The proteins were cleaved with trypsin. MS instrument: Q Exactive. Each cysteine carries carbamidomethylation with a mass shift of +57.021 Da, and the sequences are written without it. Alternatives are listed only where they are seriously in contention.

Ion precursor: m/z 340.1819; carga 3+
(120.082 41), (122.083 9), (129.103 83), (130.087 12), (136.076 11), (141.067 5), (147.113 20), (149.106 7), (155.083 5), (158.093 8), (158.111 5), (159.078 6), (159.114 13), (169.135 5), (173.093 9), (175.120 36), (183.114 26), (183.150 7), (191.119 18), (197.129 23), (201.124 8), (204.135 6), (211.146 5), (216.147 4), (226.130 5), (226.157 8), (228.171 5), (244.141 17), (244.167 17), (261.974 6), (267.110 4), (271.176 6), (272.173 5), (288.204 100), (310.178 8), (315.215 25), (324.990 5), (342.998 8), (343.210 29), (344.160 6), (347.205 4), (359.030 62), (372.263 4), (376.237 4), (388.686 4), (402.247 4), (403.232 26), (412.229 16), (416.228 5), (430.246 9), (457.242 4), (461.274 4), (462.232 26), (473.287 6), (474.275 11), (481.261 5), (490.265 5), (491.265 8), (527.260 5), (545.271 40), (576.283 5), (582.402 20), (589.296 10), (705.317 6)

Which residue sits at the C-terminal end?
Arginine (R).

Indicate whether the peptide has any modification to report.
No, nothing to report.

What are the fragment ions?
y1 = 175.120 | y2 = 288.204 | y3 = 403.232 | y4 = 474.275 | y5 = 589.296 | b2 = 244.141 | b3 = 343.210 | b4 = 430.246 | b5 = 545.271 | y1-NH3 = 158.093 | y2-NH3 = 271.176 | y4-NH3 = 457.242 | b2-H2O = 226.130 | b4-H2O = 412.229 | b5-H2O = 527.260 | a2 = 216.147 | a3 = 315.215 | a4 = 402.247

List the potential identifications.
RSVSDADIR (99%)

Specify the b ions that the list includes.
b2, b3, b4 and b5.

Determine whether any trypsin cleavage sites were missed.
The peptide has 1, after R1.